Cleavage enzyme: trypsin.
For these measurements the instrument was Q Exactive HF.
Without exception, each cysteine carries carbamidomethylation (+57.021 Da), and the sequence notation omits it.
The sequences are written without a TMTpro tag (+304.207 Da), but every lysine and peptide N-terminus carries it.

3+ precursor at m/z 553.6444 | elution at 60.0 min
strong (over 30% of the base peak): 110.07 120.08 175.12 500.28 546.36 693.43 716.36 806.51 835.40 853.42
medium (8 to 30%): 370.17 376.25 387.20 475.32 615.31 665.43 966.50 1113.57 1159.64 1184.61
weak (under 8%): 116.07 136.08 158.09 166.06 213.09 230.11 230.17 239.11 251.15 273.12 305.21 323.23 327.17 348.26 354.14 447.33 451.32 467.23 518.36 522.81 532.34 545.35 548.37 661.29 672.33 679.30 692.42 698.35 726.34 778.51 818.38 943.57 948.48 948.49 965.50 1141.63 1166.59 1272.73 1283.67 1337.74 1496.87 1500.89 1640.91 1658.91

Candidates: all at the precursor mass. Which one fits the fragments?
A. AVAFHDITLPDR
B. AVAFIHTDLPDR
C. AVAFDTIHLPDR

B.

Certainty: 99%
Peaks accounted for: {"175.12": "y1 +R", "387.20": "y3 +PD", "500.28": "y4 +L", "615.31": "y5 +D", "716.36": "y6 +T", "853.42": "y7 +H", "966.50": "y8 +I", "1113.57": "y9 +F", "1184.61": "y10 +A", "1283.67": "y11 +V", "376.25": "b1 +A", "475.32": "b2 +V", "546.36": "b3 +A", "693.43": "b4 +F", "806.51": "b5 +I", "943.57": "b6 +H", "522.81": "b7++ +T", "1159.64": "b8 +D", "1272.73": "b9 +L", "158.09": "y1-NH3", "273.12": "y2-NH3", "370.17": "y3-NH3", "698.35": "y6-H2O", "835.40": "y7-H2O", "948.49": "y8-H2O", "1166.59": "y10-H2O", "1141.63": "b8-H2O", "348.26": "a1", "447.33": "a2", "518.36": "a3", "665.43": "a4", "778.51": "a5", "1658.91": "prec", "213.09": "internal PD", "239.11": "internal HT", "251.15": "internal IH", "354.14": "internal HTD", "467.23": "internal IHTD", "110.07": "immonium H", "120.08": "immonium F", "305.21": "intact tag"}